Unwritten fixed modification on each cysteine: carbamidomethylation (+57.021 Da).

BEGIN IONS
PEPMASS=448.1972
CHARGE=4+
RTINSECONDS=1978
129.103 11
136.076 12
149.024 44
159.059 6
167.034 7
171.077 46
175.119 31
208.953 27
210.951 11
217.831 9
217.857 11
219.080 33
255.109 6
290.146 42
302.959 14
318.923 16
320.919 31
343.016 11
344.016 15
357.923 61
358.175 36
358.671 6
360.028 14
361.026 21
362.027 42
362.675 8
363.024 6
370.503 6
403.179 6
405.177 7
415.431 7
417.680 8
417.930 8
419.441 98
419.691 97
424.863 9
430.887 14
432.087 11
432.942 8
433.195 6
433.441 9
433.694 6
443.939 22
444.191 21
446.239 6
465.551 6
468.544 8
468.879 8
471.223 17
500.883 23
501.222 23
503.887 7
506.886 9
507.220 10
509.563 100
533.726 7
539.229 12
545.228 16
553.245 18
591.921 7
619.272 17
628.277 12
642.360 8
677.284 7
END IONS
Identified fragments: 136.076 = Y immonium, 175.119 = y1, 219.080 = a2, 290.146 = y2, 357.923 = y11(4+), 358.175 = y11(4+)+i, 362.675 = y5(2+), 370.503 = y9(3+), 405.177 = y3, 419.441 = y13(4+), 419.691 = y13(4+)+i, 424.863 = y10(3+), 443.939 = p-NH3(4+), 444.191 = p-NH3(4+)+i, 500.883 = b12(3+), 501.222 = b12(3+)+i, 533.726 = b9(2+), 539.229 = b13(3+), 628.277 = y10-NH3(2+)
Top candidate: DMDRYGGRDRYDDR (confidence 90%)
Modifications: none; Monoisotopic mass: 1788.7598 Da; Matched intensity: 45%; Organism: Homo sapiens; Observed mass: 1788.760 Da

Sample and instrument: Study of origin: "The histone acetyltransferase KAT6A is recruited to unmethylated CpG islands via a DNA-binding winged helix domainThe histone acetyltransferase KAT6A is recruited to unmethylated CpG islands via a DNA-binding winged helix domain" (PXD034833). Species sampled: Homo sapiens. Conditions of this sample: strain: HEK293; material: cells; extract: FLAG immunoprecipitation. Protein cleavage by trypsin. Mass spectrometer Q Exactive HF, fragmentation HCD.